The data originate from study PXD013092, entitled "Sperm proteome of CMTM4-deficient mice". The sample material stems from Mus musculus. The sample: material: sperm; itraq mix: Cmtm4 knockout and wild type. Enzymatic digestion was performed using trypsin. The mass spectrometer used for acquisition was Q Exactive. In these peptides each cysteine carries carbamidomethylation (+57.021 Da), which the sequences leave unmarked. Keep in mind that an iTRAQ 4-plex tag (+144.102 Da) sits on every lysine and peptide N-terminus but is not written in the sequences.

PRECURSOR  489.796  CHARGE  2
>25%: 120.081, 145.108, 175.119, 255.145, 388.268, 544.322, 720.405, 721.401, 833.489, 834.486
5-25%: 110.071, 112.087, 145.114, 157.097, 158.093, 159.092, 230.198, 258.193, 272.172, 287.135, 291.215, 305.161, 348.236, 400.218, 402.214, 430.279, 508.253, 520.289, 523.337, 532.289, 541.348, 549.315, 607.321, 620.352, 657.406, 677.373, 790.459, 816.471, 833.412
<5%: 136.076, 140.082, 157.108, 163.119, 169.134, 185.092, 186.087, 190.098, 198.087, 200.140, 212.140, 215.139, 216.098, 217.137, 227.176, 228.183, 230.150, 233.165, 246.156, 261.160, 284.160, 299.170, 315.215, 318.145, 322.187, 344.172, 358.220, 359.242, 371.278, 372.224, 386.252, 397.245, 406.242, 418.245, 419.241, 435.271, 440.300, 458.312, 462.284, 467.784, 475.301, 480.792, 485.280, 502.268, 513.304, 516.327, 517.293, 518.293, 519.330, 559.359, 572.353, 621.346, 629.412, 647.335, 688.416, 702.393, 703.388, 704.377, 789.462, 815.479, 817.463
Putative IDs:
1. ITANLFR: 0.98
PTMs: only the fixed ones | Elemental formula: C42[13C]3H75N12[15N]O11 | Intensity explained: 41% | Bond coverage: 6 of 6 | Measured neutral mass: 977.577 Da | Residues whose order the peaks leave open: none
Fragment annotation:
112.087  imm. R-NH3
120.081  imm. F
145.108  intact tag
157.108  y1-H2O+
158.093  y1-NH3+
175.119  y1+
230.198  a1+
258.193  b1+
287.135  TAN internal
299.170  ANL internal
305.161  y2-NH3+
322.187  y2+
359.242  b2+
400.218  TANL internal
418.245  y3-NH3+
430.279  b3+
435.271  y3+
480.792  precursor-H2O++
516.327  a4+
532.289  y4-NH3+
544.322  b4+
549.315  y4+
620.352  y5+
629.412  a5+
657.406  b5+
703.388  y6-H2O+
704.377  y6-NH3+
721.401  y6+